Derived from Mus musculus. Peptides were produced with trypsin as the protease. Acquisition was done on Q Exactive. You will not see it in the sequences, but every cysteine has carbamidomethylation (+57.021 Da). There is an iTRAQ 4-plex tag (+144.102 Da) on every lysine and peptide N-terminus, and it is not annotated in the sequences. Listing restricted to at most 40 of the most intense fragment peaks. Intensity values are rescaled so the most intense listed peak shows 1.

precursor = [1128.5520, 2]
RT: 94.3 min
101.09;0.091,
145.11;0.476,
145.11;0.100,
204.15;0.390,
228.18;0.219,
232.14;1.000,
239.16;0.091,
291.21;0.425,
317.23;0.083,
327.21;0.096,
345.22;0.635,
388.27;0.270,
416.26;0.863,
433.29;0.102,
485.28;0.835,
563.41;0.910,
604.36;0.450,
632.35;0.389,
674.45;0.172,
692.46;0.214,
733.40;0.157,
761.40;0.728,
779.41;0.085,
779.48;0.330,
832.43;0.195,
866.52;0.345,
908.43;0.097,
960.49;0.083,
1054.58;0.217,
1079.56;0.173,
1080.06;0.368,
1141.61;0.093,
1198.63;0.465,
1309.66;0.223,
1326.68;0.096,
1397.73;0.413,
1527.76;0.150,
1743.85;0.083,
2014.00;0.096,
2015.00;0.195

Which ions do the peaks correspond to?
y1 +K = 291.21, y2 +K = 563.41, y3 +E = 692.46, y4 +S = 779.48, y5 +S = 866.52, y7 +GM = 1054.58, y8 +S = 1141.61, y9 +G = 1198.63, y10 +Q = 1326.68, y11 +A = 1397.73, b1 +S = 232.14, b2 +L = 345.22, b3 +A = 416.26, y3-H2O = 674.45, y10-NH3 = 1309.66, b2-H2O = 327.21, b4-H3PO4 = 485.28, b5-H3PO4 = 632.35, b6-H3PO4 = 761.40, b7-H3PO4 = 832.43, b8-H3PO4 = 960.49, a1 = 204.15, a2 = 317.23, a3 = 388.27, p-H3PO4(2+) = 1079.56, whole tag = 145.11, p-H3PO4(2+)+i = 1080.06

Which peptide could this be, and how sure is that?
SLAS[Phospho]FEAQGSGMSSEKK
Conf.: very high
Lower-ranked matches: none close

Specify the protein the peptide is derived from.
Protein ITPRID2 (Itprid2, Q922B9), residues 664 to 680.

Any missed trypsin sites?
1, C-terminal to K16.

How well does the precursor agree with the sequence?
Taking 1128.5508 as the calculated m/z, the error equals +1.1 ppm.

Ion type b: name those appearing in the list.
b1, b2 and b3.